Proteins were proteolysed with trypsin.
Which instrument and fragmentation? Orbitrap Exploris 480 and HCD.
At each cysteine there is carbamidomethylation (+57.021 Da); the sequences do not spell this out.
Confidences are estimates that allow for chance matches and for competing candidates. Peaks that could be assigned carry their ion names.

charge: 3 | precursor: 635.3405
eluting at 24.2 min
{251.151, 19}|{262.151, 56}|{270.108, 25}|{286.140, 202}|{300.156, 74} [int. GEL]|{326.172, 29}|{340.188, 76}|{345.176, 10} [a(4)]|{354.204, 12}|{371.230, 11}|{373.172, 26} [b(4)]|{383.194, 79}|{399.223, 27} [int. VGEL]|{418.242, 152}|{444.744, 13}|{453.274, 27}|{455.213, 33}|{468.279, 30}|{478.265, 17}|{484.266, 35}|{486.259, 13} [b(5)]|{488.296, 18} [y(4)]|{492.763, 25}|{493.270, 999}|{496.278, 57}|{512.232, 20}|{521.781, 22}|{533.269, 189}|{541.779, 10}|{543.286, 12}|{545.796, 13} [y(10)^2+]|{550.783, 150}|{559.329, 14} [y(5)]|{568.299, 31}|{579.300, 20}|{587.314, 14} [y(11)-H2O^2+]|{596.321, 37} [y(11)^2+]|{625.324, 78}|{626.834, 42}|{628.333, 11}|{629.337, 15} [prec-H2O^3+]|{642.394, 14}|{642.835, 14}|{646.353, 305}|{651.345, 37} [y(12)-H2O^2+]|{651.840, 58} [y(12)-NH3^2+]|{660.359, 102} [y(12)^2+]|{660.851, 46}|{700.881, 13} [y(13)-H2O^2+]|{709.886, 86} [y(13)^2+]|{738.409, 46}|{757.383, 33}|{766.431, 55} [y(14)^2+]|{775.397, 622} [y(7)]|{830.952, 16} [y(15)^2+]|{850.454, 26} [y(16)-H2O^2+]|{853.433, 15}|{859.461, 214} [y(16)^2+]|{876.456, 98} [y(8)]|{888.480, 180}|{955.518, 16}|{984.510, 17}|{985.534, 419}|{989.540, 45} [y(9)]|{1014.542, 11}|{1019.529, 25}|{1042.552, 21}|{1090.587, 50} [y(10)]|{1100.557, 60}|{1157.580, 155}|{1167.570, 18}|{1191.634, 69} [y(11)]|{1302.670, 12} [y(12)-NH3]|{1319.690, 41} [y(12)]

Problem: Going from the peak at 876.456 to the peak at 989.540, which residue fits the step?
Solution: The separation is 113.084, consistent with leucine or isoleucine (L/I) at residue mass 113.084.

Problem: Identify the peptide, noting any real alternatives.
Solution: SVGELVQTTITDTAGQKR, 0.99
Probably co-isolated: LGDPIELDGVSR (2+), giving y(2) 262.151, b(3) 286.140, b(4) 383.194, y(4) 418.242, b(5) 496.278, y(5) 533.269, b(6) 625.324, y(6) 646.353, b(7) 738.409, b(8) 853.433, y(8) 888.480, y(9) 985.534, y(10) 1100.557, y(11) 1157.580